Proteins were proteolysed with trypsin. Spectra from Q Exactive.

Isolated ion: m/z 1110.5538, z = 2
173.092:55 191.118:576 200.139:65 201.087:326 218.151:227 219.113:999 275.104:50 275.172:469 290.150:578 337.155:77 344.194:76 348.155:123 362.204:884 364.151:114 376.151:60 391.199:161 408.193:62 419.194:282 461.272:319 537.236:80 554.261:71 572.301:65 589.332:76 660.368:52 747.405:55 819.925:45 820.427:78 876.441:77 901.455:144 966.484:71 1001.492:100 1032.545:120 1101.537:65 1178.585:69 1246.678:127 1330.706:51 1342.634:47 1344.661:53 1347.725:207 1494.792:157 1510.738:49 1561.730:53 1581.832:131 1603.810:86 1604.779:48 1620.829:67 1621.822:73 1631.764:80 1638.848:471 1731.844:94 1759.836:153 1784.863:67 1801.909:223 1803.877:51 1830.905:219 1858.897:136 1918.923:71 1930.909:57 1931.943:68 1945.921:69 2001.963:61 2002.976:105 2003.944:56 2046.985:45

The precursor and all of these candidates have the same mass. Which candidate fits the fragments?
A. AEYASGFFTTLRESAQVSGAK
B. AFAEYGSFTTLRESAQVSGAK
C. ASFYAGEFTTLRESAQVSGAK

B

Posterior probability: 0.99
Matched peaks: 173.09 = internal-AE-CO, 191.12 = a2, 200.14 = y2-H2O, 201.09 = internal-AE, 218.15 = y2, 219.11 = b2, 275.17 = y3, 290.15 = b3, 344.19 = y4-H2O, 348.16 = internal-FAE, 362.20 = y4, 364.15 = internal-AEY, 391.20 = a4, 419.19 = b4, 461.27 = y5, 572.30 = y6-NH3, 589.33 = y6, 660.37 = y7, 747.41 = y8, 819.93 = y16^2, 820.43 = y16^2 isotope, 876.44 = y9, 901.46 = y17^2, 1001.49 = y19^2, 1032.55 = y10, 1101.54 = p-H2O^2, 1246.68 = y12, 1330.71 = y13-NH3, 1344.66 = b12, 1347.73 = y13, 1494.79 = y14, 1581.83 = y15, 1620.83 = y16-H2O, 1621.82 = y16-NH3, 1631.76 = b15, 1638.85 = y16, 1731.84 = a16, 1759.84 = b16, 1801.91 = y17, 1830.91 = a17, 1858.90 = b17, 1945.92 = b18